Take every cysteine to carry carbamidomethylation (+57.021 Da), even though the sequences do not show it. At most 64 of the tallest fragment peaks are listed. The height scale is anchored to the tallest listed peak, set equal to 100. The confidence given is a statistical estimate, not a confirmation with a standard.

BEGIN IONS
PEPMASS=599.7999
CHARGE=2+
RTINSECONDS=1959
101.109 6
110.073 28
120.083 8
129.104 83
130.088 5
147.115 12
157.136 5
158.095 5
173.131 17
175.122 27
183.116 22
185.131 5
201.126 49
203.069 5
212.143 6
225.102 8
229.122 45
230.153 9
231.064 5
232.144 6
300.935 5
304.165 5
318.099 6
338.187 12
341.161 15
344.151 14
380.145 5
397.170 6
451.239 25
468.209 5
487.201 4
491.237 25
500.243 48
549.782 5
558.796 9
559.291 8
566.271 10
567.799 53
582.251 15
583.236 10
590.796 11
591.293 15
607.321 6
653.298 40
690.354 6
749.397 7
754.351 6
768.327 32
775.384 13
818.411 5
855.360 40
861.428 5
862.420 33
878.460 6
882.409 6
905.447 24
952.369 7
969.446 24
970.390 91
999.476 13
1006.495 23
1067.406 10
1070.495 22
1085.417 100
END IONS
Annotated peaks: 175.122: y1 +R, 232.144: y2 +G, 304.165: y5^2 +MML, 754.351: y6 +M[Oxidation], 882.409: y8 +GA, 969.446: y9 +S, 1070.495: y10 +T, 230.153: b2 +KT, 158.095: y1-NH3, 690.354: y6-CH4SO, 818.411: y8-CH4SO, 905.447: y9-CH4SO, 1006.495: y10-CH4SO, 212.143: b2-H2O, 101.109: a1, 567.799: prec-CH4SO^2, 590.796: prec-H2O^2, 591.293: prec-H2O^2 iso1
Rank 1: KTSGAM[Oxidation]MMLGR (70%); or KTSGAMM[Oxidation]MLGR (10%); or KTSGAMMM[Oxidation]LGR (10%)
Protein match: Phosphate acetyltransferase (pta, A0A1D2L2U4)
Protein positions: 148-158
Species: Brochothrix thermosphacta
Measured neutral mass: 1197.585 Da
Looks chimeric with: IDDSDSDFER, charge 2, m/z 599.76; its peaks: 229.122: b2, 344.151: b3, 451.239: y3, 653.298: y5, 768.327: y6, 855.360: y7, 970.390: y8, 1085.417: y9

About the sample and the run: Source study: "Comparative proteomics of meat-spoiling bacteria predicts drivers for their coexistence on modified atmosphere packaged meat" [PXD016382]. Recorded for this sample: material: bacterial cells; medium: meat simulation medium; time: exponential growth phase. Digestion of the proteins employed trypsin. Spectra were recorded on Q Exactive HF-X using HCD fragmentation.